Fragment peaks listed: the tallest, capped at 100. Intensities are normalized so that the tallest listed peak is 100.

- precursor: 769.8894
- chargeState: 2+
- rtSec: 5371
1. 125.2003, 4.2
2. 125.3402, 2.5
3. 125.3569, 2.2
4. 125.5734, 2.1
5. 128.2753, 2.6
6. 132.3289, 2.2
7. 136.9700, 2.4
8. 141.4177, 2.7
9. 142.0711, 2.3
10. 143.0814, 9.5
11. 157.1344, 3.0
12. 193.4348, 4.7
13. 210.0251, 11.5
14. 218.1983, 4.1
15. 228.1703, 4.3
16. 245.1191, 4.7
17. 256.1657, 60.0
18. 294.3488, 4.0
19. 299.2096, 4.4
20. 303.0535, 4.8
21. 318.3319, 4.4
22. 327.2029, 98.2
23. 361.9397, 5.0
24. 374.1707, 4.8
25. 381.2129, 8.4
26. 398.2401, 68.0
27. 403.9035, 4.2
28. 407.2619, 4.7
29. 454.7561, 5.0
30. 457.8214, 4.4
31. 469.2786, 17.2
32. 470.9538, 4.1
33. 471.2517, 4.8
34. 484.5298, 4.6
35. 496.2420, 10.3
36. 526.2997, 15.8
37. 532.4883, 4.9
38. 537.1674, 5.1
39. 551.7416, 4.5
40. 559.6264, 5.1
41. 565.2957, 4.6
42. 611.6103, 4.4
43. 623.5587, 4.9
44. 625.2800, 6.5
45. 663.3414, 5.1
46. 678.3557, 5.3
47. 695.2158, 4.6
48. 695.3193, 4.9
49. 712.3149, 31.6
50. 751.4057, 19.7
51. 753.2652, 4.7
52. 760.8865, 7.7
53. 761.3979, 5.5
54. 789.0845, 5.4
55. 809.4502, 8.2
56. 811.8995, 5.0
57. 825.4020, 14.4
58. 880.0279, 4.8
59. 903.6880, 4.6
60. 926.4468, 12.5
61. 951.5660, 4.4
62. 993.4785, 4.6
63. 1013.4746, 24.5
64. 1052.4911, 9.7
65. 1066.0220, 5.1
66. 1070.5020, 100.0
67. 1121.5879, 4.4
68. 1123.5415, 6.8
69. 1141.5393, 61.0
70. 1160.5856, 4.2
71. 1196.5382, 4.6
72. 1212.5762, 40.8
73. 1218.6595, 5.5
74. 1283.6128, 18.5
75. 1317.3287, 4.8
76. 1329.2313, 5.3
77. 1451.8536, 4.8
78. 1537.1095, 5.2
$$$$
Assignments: 381.2129 (y3) | 496.2420 (y4) | 625.2800 (y5) | 712.3149 (y6) | 825.4020 (y7) | 926.4468 (y8) | 1013.4746 (y9) | 1070.5020 (y10) | 1141.5393 (y11) | 1212.5762 (y12) | 1283.6128 (y13) | 143.0814 (b1) | 256.1657 (b2) | 327.2029 (b3) | 398.2401 (b4) | 469.2786 (b5) | 526.2997 (b6) | 1052.4911 (y10-H2O) | 809.4502 (b9-H2O) | 228.1703 (a2) | 299.2096 (a3) | 760.8865 (parent-H2O^2)
Peptide matches:
1. (+43.01)-VLAAAGSTISEDSFK (90%)
Formula: C66H107N17O25
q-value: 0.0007
Protein match: DNA-directed RNA polymerase subunit beta (rpoB, Q3ZX01)
Measured neutral mass: 1537.764 Da
Residues the ladder does not order: S13-K15

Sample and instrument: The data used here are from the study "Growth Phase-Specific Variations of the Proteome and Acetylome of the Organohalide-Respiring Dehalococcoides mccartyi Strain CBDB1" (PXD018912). The sample comes from Dehalococcoides mccartyi CBDB1. Sample conditions: strain: CBDB1; material: cells; medium: carbonate-buffered synthetic medium with acetate, hydrogen and 1,2,3-trichlorobenzene. Proteolysis was carried out with trypsin.